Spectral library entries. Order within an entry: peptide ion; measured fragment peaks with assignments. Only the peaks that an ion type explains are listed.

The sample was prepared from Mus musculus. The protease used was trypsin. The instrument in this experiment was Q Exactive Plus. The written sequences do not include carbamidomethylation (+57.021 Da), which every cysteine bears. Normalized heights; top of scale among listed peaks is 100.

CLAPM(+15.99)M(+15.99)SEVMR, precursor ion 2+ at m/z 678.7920
133.042 7 a1
141.102 6 internal AP-CO
169.096 4 internal AP
175.119 10 y1
245.094 7 internal PM(+15.99)
246.126 100 a2
274.121 59 b2
306.160 2 y2
345.158 50 b3
405.225 5 y3
426.189 2 y7-CH4SO 2+
458.189 3 y7 2+
474.716 43 y8-CH4SO 2+
506.715 50 y8 2+
510.233 10 y9-CH4SO 2+
534.268 2 y4
542.232 8 y9 2+
608.204 2 internal PM(+15.99)M(+15.99)SE
621.298 9 y5
704.336 8 y6-CH4SO
768.334 9 y6
851.374 9 y7-CH4SO
915.365 6 y7
948.424 69 y8-CH4SO
1012.421 28 y8
1019.465 21 y9-CH4SO
1083.457 10 y9
Conf.: 0.99

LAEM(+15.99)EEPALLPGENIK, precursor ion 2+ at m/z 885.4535
129.102 2 y1-H2O
130.087 2 y1-NH3
157.133 4 a2
169.097 2 internal PA
185.128 9 b2
277.085 19 internal EM(+15.99)
282.181 8 internal PAL
284.123 2 internal PGE
314.171 10 b3
348.123 3 internal AEM(+15.99)
374.239 7 y3
388.118 9 internal EM(+15.99)E-H2O
395.267 3 internal PALL
398.168 10 internal PGEN
406.128 14 internal EM(+15.99)E
461.206 7 b4
477.166 3 internal AEM(+15.99)E
511.249 12 internal PGENI
560.306 2 y5
562.254 2 a5
572.240 3 b5-H2O
590.253 4 b5
639.346 3 y6-H2O
640.334 7 y6-NH3
655.294 6 b6-CH4SO
657.356 100 y6
701.276 2 b6-H2O
719.297 4 b6
770.443 22 y7
883.529 4 y8
887.390 3 b8
1000.471 2 b9
1051.612 75 y10
1162.649 3 y11-H2O
1180.657 8 y11
1309.699 8 y12
Conf.: 0.99